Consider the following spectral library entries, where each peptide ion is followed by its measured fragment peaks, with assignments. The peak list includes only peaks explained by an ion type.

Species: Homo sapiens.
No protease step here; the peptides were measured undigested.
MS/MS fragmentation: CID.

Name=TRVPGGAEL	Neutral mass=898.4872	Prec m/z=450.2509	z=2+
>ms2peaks
(384.703, 100%) <b8++>
(768.401, 73%) <b8>
(543.277, 57%) <y6>
(357.224, 52%) <b3>
(639.358, 35%) <b7>
(243.134, 19%) <y2-H2O>
(568.315, 13%) <b6>
(642.346, 10%) <y7>
(258.155, 9%) <b2>
(320.182, 8%) <b7++>
(261.144, 7%) <y2>
(132.102, 6%) <y1>
(375.698, 6%) <b8-H2O++>
Probability: 99%

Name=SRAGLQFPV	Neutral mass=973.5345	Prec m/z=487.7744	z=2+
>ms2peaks
(760.411, 100%) <b7>
(215.139, 49%) <y2>
(613.342, 34%) <b6>
(362.208, 25%) <y3>
(429.235, 20%) <b8++>
(731.410, 4%) <y7>
(420.723, 3%) <b8-NH3++>
(420.230, 3%) <b8-H2O++>
(244.140, 2%) <b2>
(380.709, 2%) <b7++>
(227.114, 1%) <b2-NH3>
(743.384, 1%) <b7-NH3>
(245.128, 1%) <int. FP>
(372.198, 1%) <b4>
(479.266, 1%) <parent-NH3++>
Probability: 99%